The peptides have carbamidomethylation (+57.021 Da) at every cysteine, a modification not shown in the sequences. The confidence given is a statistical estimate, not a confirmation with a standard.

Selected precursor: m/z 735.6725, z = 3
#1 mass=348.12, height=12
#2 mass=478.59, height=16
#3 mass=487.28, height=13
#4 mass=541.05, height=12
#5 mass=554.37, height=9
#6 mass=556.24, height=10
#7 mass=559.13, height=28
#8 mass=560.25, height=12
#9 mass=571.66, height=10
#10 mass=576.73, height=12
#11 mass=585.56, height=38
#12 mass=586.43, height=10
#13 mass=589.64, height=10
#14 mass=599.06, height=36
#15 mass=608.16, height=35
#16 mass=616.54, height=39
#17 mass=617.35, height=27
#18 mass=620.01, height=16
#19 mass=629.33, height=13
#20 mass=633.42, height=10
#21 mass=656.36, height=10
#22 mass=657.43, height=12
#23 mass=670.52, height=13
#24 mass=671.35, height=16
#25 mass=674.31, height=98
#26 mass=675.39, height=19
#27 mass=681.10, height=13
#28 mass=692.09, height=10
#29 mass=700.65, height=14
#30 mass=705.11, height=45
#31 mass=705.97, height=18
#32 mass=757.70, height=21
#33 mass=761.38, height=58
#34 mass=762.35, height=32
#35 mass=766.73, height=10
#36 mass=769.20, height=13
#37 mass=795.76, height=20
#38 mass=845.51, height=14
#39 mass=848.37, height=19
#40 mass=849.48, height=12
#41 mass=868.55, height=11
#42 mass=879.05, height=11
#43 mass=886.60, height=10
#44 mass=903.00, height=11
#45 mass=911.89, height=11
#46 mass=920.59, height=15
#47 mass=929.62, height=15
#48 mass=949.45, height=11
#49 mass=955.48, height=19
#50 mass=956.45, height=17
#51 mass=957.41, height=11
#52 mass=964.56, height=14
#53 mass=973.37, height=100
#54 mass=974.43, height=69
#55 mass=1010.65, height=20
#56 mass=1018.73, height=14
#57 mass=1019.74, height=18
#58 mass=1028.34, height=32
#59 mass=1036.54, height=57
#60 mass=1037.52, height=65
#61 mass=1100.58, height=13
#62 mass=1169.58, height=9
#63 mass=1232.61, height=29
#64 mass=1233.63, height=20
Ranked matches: {"GQSQSQQTQPVSTSSPQTSQN": "fairly high"}
Mods: none | Bonds covered: 9 of 20 | Cleavage: one end was not made by the enzyme | Order taken from the database: G1-T8, P10-V11, P16-Q17, S19-N21
Assigned peaks:
y3	348.12
b11²⁺	585.56
b12-H2O²⁺	620.01
y6-H2O	656.36
b13-H2O²⁺	670.52
y6	674.31
y6 isotope	675.39
y7	761.38
y7 isotope	762.35
b15²⁺	766.73
b8	845.51
y8	848.37
y8 isotope	849.48
b17²⁺	879.05
b18-H2O²⁺	920.59
b18²⁺	929.62
y9	949.45
b9-H2O	955.48
b9 or b19²⁺	973.37
y10	1036.54
b11	1169.58
y12	1232.61
y12 isotope	1233.63

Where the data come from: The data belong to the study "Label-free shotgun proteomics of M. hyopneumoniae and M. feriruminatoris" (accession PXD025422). The study's record names Mesomycoplasma hyopneumoniae 232 and Mycoplasma feriruminatoris. Recorded for this sample: strain: 232; material: cells; medium: Hayflick medium without glucose with 0.5% sodium pyruvate; time: 48 h growth. Enzyme: trypsin. Note that the data were acquired on LTQ Orbitrap Velos with CID fragmentation. Fragment m/z values are accurate only to about 0.5.